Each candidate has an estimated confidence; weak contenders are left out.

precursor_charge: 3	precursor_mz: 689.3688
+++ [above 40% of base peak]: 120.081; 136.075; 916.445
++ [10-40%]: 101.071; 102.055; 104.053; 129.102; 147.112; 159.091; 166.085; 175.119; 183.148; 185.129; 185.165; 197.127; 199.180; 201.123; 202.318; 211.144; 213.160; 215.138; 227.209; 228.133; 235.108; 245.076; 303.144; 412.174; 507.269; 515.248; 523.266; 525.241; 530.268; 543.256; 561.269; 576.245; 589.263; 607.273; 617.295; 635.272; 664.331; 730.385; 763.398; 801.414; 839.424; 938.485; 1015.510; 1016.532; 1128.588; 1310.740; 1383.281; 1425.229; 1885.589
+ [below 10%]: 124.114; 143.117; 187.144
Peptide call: LTGENPVQVLVDAISNSGPR
Certainty: confident
Modifications: none
Theoretical neutral mass: 2065.0804 Da
Explained intensity: 32%
Bond coverage: 11 of 19
Termini: one end was not made by the enzyme
Stretches of unproven order: L1-T2, G3-N5, P6-Q8, N16-P19
Annotated peaks:
imm(Q)	101.071
imm(E)	102.055
y1	175.119
a2	187.144
b2-H2O	197.127
b2	215.138
b5	515.248
y5	530.268
y6	617.295
y7	730.385
y8	801.414
b8	839.424
y9	916.445
b9	938.485
y10	1015.510
y11	1128.588

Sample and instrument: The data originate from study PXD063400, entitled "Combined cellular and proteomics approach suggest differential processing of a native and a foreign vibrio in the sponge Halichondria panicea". Sample conditions: organism: Halichondria panicea; material: dissociated sponge cells. The peptides result from digestion with trypsin. Recorded with HCD fragmentation (instrument: Q Exactive Plus).